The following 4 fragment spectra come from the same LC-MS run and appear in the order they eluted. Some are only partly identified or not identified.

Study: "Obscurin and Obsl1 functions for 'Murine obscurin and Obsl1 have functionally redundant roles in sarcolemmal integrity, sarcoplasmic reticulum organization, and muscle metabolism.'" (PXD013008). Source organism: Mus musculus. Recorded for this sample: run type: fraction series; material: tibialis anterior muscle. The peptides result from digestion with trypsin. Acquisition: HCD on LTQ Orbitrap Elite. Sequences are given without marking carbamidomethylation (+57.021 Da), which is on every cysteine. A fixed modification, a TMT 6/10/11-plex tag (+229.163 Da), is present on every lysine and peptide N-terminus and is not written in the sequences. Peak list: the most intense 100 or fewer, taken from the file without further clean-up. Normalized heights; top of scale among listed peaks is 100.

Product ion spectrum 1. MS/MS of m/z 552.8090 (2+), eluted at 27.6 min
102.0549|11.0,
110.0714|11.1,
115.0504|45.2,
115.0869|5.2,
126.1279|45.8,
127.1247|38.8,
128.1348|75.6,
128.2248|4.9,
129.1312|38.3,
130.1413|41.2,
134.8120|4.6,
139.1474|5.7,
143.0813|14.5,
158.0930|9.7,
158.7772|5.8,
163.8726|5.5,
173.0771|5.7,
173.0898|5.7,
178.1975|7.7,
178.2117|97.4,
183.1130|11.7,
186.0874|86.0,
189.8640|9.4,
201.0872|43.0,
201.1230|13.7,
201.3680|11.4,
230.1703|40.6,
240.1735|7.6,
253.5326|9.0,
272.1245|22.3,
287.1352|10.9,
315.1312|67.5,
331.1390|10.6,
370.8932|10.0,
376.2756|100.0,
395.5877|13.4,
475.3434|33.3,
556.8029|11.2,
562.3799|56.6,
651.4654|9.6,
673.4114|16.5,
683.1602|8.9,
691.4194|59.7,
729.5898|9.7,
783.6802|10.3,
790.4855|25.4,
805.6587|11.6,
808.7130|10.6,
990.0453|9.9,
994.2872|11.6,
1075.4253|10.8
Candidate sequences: no reliable match

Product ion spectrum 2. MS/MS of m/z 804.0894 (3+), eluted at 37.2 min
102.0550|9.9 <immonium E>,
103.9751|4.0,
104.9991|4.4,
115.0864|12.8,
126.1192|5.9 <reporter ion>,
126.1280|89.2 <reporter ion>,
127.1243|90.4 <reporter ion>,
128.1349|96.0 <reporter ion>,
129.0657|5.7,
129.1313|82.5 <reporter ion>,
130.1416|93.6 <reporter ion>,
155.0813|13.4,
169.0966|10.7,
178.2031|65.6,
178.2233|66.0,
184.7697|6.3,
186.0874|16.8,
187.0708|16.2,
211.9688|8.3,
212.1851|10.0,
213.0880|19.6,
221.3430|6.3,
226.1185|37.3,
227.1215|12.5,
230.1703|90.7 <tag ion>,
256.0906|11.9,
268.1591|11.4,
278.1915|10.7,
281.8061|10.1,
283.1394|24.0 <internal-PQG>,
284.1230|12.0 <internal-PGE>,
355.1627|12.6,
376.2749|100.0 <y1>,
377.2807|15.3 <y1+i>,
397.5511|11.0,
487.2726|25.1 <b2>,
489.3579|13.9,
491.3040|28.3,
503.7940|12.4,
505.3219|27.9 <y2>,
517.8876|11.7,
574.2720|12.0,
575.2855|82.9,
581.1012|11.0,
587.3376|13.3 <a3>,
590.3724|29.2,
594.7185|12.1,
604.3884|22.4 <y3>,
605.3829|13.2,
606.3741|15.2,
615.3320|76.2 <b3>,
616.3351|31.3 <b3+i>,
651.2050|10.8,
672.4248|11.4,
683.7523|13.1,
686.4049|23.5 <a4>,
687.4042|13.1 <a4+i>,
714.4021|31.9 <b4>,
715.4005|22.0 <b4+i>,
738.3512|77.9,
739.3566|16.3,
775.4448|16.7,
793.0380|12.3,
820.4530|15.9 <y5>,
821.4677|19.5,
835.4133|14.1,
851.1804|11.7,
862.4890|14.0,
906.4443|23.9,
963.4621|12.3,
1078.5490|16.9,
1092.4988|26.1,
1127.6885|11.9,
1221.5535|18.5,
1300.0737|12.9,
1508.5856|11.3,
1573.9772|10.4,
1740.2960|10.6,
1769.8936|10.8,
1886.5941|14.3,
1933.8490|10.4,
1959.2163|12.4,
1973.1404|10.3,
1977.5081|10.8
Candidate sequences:
1. QEQVPGEPDPQGVSEVEK - 0.85
Modifications: only the fixed ones; Mass error: +1.4 ppm; Intensity explained: 49%; Order taken from the database: Q1-E2, P5-V13, S14-E15
Another precursor seems to contribute: ETDYPAGEELSESGQVDK/3 at m/z 804.73, with y2 491.3040, b3 575.2855, y3 590.3724, b4 738.3512, y6 862.4890, b6 906.4443, b7 963.4621, b9 1221.5535

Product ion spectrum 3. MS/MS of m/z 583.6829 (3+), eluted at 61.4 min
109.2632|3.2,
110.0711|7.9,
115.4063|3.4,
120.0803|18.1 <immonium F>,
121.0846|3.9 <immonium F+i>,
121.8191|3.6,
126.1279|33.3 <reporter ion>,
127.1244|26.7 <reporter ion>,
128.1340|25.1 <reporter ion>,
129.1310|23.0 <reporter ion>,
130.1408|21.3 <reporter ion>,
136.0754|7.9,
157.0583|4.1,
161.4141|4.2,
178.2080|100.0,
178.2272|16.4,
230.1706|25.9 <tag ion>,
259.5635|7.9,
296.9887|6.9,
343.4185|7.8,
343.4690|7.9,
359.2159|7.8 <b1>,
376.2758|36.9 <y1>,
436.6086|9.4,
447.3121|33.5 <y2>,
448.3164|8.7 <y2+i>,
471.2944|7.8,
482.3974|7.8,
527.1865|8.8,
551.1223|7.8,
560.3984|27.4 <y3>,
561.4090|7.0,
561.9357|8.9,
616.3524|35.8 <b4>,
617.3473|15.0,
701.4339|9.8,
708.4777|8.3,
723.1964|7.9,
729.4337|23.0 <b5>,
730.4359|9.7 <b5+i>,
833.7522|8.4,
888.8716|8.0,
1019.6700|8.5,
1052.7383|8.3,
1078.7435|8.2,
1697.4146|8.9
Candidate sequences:
1. ELSGIQQGFLAK - 0.90
Modifications: only the fixed ones; Mass error: +1.7 ppm; Intensity explained: 52%; Order taken from the database: L2-G4, Q6-F9

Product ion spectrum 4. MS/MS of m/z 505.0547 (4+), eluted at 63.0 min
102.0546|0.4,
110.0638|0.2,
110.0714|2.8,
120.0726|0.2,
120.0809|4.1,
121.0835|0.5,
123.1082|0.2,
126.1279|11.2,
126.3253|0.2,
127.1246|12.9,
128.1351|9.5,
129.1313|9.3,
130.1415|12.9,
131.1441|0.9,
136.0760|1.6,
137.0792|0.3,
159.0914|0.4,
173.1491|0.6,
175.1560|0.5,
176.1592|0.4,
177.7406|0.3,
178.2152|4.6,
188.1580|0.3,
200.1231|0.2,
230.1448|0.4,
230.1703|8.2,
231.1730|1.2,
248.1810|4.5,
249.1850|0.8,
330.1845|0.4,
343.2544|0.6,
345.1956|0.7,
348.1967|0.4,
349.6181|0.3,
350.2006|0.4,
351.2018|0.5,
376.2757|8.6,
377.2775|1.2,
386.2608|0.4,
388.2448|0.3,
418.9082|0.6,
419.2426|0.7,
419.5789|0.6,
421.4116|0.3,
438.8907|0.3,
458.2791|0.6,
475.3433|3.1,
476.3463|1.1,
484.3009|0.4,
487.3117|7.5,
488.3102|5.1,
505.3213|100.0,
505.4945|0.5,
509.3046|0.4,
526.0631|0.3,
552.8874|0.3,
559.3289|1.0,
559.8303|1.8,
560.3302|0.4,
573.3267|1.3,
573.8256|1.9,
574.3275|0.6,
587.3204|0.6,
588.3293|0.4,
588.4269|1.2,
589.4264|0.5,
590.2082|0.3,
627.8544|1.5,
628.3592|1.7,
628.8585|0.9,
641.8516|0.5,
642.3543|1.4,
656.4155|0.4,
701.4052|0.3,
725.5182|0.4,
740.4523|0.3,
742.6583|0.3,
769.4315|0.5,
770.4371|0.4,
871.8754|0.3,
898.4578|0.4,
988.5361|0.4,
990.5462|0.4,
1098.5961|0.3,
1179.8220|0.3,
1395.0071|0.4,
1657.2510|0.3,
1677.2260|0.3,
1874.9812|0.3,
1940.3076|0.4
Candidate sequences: not identified